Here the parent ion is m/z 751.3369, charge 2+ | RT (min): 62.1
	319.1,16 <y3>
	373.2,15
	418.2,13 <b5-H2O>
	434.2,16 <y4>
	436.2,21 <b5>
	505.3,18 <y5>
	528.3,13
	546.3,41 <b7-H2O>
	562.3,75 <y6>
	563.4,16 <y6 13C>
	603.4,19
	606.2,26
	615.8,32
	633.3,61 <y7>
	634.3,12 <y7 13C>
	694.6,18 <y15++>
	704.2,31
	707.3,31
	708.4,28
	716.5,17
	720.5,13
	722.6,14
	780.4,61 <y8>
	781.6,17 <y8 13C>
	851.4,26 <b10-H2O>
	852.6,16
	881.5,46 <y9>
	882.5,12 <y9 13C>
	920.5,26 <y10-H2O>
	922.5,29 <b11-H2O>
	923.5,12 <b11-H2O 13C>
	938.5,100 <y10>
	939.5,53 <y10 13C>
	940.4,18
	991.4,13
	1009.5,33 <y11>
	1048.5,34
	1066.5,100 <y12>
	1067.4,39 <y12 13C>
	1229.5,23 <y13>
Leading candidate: GGSAYGAGTFAGADGSR
Confidence: 0.99
PTMs: none | Molecular formula: C62H92N20O24 | Matched intensity: 73% | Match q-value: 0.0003 | Measured neutral mass: 1500.659 Da

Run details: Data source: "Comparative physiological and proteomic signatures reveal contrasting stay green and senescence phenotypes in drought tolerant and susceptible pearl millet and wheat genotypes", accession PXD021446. Species in the dataset: Triticum aestivum and [Pennisetum] glaucum subsp. monodii. Comparative physiological and proteomic study of drought stress responses in drought-tolerant and susceptible genotypes of pearl millet (843-22B, ICTP8203) and wheat (White Fife, TRI 5630). Roots, leaves and seeds were collected from well-watered control and drought-stressed plants with four biological replicates per condition to define stay-green and senescence proteome signatures. Recorded for this sample: extract: total protein, SDS-PAGE pre-fractionated, in-gel tryptic digest. Cleaved with trypsin. Fragment spectra were generated by CID and measured on LTQ Orbitrap Elite. MS2 resolution: low (0.5 m/z tolerance).